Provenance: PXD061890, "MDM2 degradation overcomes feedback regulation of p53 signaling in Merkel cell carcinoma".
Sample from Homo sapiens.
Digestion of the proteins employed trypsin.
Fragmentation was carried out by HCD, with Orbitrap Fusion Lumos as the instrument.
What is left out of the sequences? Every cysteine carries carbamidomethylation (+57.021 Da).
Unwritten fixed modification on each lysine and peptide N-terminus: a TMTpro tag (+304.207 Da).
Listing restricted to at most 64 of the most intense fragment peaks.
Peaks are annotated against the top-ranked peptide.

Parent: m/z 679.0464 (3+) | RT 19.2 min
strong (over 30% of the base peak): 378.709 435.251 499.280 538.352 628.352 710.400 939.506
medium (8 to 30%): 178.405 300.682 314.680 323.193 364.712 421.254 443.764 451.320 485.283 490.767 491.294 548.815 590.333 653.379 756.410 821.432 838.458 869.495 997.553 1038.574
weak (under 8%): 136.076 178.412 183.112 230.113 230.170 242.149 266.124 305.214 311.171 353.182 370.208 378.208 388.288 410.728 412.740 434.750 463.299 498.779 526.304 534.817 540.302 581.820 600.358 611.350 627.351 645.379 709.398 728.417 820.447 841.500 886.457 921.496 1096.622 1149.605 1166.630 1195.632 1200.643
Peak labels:
451.320 y_1
538.352 y_2
653.379 y_3
710.400 y_4
838.458 y_5
939.506 y_6
1038.574 y_7
1166.630 y_8
491.294 b_1
628.352 b_2
314.680 b_2++
756.410 b_3
378.709 b_3++
869.495 b_4
435.251 b_4++
997.553 b_5
499.280 b_5++
1096.622 b_6
548.815 b_6++
820.447 y_5-H2O
821.432 y_5-NH3
410.728 y_5-H2O++
921.496 y_6-H2O
1149.605 y_8-NH3
490.767 b_5-NH3++
540.302 b_6-NH3++
590.333 b_7-H2O++
463.299 a_1
600.358 a_2
728.417 a_3
841.500 a_4
230.113 internal TQ
242.149 internal QL
266.124 internal HQ
370.208 internal QLQ
305.214 whole tag
Candidate peptides:
* WHQLQVTQGDSK - 99%
PTMs: only the fixed ones; Formula: C78[13C]14H145N21[15N]4O26; Protein match: BEN domain-containing protein 5 (BEND5, Q7L4P6); Taxon: Homo sapiens; Observed mass: 2034.117 Da; Order taken from the database: none